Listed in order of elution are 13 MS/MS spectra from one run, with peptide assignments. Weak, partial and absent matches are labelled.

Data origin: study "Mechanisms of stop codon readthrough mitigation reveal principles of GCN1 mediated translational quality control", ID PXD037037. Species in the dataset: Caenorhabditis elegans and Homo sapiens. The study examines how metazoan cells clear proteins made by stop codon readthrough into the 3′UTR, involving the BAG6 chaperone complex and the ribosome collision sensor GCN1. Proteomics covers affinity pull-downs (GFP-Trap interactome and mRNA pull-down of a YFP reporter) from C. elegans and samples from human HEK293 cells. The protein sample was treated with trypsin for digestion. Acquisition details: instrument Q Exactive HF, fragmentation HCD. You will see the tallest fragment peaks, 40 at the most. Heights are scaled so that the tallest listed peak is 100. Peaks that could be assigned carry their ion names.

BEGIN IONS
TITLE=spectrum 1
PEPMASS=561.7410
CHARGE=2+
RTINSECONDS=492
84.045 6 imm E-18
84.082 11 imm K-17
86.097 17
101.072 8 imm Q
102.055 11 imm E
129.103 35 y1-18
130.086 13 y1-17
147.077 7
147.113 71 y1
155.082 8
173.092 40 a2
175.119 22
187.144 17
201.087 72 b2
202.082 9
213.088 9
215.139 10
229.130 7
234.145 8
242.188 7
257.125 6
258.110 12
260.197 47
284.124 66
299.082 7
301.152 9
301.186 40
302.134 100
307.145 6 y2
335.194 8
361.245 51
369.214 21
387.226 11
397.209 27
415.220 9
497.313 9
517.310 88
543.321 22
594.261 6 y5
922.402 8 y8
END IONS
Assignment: AEAEQSEAC(+57.02)K - 0.70; or none of these - 0.30

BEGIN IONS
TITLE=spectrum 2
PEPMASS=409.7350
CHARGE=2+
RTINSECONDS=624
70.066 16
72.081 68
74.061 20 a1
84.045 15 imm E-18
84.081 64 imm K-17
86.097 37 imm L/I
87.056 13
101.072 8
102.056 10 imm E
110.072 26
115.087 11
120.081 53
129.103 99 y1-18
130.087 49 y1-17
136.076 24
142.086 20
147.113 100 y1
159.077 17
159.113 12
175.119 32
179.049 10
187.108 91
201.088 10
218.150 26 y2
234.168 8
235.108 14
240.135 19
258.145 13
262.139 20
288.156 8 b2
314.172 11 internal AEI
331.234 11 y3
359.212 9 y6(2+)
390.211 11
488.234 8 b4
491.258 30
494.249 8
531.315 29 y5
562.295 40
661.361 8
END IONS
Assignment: TK(+58.01)AEIAK - 0.75; or none of these - 0.25

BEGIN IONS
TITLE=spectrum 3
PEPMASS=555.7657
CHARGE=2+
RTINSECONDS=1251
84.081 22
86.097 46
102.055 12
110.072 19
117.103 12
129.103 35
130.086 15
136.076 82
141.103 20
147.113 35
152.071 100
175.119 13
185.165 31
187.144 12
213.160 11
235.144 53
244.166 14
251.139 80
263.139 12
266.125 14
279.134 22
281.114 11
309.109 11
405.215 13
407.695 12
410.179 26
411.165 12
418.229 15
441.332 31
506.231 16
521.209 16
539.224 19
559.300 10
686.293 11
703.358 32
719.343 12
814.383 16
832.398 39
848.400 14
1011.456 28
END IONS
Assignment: no confident match

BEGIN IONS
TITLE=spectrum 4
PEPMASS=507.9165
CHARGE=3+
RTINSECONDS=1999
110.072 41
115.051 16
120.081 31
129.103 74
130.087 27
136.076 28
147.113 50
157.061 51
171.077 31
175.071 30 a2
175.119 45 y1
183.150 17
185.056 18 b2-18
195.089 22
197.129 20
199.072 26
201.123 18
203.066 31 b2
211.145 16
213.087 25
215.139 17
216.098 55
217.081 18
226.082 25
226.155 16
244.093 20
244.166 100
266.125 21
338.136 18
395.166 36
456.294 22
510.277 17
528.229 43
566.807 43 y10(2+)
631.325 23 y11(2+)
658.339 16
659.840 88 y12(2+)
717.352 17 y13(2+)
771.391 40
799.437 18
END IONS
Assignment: SDGELNRGETLSSR selected as M+1 - 0.90
Modifications: none; Calculated monoisotopic mass: 1519.7227 Da

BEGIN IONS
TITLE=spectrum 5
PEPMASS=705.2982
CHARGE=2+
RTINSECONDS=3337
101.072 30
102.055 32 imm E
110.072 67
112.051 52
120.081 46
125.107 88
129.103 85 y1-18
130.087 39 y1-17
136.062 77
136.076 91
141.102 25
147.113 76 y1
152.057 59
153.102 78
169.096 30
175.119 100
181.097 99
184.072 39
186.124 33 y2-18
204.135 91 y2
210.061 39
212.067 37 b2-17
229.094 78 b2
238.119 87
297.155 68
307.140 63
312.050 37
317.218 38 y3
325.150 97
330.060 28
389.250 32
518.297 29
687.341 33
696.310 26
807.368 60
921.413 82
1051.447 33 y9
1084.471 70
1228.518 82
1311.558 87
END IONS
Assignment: NNEGEDC(+57.02)SWIGK selected as M+1 - 0.90
Modifications: carbamidomethylation on C7; Calculated monoisotopic mass: 1407.5725 Da

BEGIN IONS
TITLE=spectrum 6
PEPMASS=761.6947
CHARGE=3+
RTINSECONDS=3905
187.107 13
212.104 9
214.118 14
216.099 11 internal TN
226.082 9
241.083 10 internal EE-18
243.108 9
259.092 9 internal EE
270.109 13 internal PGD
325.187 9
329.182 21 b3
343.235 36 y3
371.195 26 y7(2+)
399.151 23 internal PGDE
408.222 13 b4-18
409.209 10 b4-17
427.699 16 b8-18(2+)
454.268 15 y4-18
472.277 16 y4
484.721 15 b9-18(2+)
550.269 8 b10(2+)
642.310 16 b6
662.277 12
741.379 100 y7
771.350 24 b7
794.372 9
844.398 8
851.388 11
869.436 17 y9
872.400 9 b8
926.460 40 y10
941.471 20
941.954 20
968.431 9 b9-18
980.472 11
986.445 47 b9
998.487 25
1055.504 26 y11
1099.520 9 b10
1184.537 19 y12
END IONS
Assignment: K(+58.01)AAPTDETNIEEGGAPGDEPVK - 0.75; or none of these - 0.25

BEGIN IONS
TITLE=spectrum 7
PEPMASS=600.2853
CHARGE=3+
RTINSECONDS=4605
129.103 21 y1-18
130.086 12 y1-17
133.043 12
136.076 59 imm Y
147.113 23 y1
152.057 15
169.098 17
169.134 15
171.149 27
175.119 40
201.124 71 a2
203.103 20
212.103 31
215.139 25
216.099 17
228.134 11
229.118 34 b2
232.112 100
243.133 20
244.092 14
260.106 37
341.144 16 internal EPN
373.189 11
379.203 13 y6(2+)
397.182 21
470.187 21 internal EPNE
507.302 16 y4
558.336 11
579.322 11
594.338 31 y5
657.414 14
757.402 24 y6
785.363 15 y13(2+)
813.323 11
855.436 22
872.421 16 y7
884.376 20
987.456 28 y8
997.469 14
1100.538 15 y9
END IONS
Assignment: VEPNEEIDDYSGFRK selected as M+1 - 0.99
Modifications: none; Calculated monoisotopic mass: 1796.8217 Da

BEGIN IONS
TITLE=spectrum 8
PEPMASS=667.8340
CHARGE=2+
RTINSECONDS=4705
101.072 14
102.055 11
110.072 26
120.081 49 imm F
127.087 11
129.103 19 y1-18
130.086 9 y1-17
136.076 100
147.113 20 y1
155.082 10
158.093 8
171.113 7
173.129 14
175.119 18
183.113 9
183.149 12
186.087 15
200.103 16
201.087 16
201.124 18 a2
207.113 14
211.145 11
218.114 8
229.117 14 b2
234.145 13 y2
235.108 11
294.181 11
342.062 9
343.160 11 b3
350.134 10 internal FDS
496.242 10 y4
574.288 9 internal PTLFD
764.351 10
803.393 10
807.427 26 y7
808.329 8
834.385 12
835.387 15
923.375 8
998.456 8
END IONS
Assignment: LDNANPTLFDSK - 0.99
Modifications: none; Calculated monoisotopic mass: 1333.6514 Da; Precursor error: +1.5 ppm

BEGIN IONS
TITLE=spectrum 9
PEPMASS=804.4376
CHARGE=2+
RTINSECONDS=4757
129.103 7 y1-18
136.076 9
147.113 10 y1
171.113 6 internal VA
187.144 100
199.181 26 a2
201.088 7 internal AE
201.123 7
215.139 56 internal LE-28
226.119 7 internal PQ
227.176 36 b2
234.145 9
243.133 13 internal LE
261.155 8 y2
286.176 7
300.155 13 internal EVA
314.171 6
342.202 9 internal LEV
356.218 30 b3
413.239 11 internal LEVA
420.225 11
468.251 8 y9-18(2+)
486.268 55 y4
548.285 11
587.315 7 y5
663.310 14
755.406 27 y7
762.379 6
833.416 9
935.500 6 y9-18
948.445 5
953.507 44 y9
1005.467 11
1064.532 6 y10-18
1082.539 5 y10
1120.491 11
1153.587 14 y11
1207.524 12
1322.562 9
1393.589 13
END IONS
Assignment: ILEVAEPTPATPQNK - 0.99
Modifications: none; Calculated monoisotopic mass: 1606.8566 Da; Precursor error: +2.5 ppm; Peptide ends: one end was not made by the enzyme

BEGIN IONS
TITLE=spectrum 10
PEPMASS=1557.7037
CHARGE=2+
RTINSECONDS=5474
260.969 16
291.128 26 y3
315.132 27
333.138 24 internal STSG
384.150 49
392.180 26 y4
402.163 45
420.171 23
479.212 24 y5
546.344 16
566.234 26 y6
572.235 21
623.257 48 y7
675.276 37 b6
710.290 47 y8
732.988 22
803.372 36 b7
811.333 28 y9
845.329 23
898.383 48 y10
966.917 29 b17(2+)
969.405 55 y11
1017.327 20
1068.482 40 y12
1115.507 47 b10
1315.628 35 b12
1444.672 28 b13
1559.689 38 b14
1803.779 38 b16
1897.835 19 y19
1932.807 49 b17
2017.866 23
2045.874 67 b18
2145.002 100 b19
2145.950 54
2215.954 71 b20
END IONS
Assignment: ISTEEDKPTNTVEDEDEIVASTSGSSTSNA selected as M+1 - 0.99
Modifications: none; Calculated monoisotopic mass: 3112.3692 Da

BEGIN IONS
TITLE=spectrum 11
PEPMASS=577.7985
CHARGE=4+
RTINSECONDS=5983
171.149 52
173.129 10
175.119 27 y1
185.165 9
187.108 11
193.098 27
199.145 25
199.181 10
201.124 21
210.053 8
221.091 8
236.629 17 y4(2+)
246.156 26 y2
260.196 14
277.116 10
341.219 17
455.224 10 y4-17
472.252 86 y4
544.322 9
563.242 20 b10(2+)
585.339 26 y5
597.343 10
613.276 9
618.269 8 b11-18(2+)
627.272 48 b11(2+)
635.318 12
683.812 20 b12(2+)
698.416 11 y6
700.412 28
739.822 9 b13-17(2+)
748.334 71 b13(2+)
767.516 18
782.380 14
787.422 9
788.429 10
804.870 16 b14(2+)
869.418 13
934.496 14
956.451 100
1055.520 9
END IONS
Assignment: EAERGEMHGQQIEIILPEAR selected as M+2 - 0.90
Modifications: none; Calculated monoisotopic mass: 2305.1485 Da

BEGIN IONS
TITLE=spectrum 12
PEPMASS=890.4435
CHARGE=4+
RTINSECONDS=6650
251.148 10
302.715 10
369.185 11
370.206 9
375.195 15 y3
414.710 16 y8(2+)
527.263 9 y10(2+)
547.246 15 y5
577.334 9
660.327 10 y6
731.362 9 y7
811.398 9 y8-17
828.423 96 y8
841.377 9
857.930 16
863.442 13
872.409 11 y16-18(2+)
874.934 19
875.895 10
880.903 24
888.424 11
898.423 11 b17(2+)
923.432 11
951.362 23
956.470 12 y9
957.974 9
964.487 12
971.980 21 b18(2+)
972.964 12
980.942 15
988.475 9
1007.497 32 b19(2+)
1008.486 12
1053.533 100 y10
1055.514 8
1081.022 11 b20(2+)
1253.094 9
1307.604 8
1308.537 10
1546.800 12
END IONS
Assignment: APPPTQQHVAPHQFTTGFAFSQQPQPALGDAER selected as M+2 - 0.85; or none of these - 0.15
Modifications: none; Calculated monoisotopic mass: 3555.7284 Da

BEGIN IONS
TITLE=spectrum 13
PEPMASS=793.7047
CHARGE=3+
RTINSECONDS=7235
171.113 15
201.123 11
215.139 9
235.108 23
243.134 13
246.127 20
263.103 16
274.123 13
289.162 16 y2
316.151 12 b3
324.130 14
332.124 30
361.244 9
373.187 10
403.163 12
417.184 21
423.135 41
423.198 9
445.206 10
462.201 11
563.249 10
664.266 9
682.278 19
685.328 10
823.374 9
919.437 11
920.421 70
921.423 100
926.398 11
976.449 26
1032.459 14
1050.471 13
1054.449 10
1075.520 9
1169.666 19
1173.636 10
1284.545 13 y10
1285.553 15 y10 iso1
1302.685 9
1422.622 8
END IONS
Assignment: SDIASAAGVALHGQNMYWTDNR selected as M+2 - 0.45; or none of these - 0.55